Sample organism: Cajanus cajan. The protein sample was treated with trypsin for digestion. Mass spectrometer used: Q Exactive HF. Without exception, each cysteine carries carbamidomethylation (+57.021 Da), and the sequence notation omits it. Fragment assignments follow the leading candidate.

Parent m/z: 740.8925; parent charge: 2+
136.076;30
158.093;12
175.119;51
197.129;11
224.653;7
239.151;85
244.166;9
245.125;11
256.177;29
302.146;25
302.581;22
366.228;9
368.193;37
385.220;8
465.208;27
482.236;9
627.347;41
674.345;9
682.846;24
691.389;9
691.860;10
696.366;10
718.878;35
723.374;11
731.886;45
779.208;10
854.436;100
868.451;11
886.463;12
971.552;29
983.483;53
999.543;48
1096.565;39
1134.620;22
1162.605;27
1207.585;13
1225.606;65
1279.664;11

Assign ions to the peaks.
  175.119 y1
  482.236 y4
  696.366 y6
  854.436 y8
  983.483 y9
  1096.565 y10
  1225.606 y11
  256.177 b2
  385.220 b3
  627.347 b5
  886.463 b8
  999.543 b9
  1162.605 b10
  158.093 y1-NH3
  245.125 y2-NH3
  302.146 y3-NH3
  465.208 y4-NH3
  1207.585 y11-H2O
  682.846 y12-NH3++
  239.151 b2-NH3
  368.193 b3-NH3
  868.451 b8-H2O
  971.552 a9
  1134.620 a10
  731.886 precursor-H2O++
  136.076 imm(Y)

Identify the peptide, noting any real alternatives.
VREIEGTTLYGSR
ID confidence: confident, 99%
Could also be: -

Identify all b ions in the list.
b2, b3, b5, b8, b9 and b10.

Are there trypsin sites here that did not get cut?
No cut occurred after R2, so the count is 1.

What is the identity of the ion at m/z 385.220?
The ion b3 gives the peak at m/z 385.220; it corresponds to the first 3 residues (VRE), charge 1+.

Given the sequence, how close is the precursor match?
Calculated m/z: 740.8914; error: +1.5 ppm.